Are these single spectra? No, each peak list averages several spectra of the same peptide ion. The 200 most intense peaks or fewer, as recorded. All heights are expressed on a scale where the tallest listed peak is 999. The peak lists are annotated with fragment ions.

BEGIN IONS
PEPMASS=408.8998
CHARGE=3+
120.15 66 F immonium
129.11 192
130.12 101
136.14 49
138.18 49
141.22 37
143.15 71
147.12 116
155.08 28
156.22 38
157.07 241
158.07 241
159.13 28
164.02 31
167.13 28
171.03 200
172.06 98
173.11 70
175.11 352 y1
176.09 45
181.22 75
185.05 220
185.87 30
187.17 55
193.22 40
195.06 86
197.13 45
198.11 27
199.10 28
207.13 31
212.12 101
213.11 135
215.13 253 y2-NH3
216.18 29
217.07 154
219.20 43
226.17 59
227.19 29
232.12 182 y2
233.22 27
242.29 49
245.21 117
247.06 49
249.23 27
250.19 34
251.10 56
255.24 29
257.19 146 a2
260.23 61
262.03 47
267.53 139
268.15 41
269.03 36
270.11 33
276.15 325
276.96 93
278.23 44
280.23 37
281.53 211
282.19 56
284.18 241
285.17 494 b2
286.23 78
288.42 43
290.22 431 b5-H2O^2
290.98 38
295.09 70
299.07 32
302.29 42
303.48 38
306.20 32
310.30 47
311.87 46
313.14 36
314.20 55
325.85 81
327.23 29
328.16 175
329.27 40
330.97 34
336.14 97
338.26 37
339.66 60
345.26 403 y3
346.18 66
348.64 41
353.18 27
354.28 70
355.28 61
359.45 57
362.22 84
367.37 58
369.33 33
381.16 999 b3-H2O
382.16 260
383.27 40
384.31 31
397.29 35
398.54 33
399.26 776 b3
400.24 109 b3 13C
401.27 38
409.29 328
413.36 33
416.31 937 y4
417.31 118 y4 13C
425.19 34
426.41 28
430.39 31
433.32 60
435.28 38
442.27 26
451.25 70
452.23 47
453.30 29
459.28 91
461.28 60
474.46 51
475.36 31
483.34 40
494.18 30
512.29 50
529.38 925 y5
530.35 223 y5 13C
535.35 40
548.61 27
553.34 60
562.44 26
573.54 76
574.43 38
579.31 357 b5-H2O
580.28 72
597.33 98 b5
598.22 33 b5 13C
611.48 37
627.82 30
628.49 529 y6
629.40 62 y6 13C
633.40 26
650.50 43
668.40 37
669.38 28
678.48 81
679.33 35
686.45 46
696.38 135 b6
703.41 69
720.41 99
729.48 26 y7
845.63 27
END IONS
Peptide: HFNPTVLALGR (almost certain)
Molecular formula: C56H89N17O14
Calculated mass: 1223.6775 Da
Matched intensity: 47%
Cleavages seen: 9 of 10
Residues the ladder does not order: H1-F2

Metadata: The biological material was derived from Zea mays. Method used for fragmentation: HCD. Fragment tolerance: 0.5 m/z.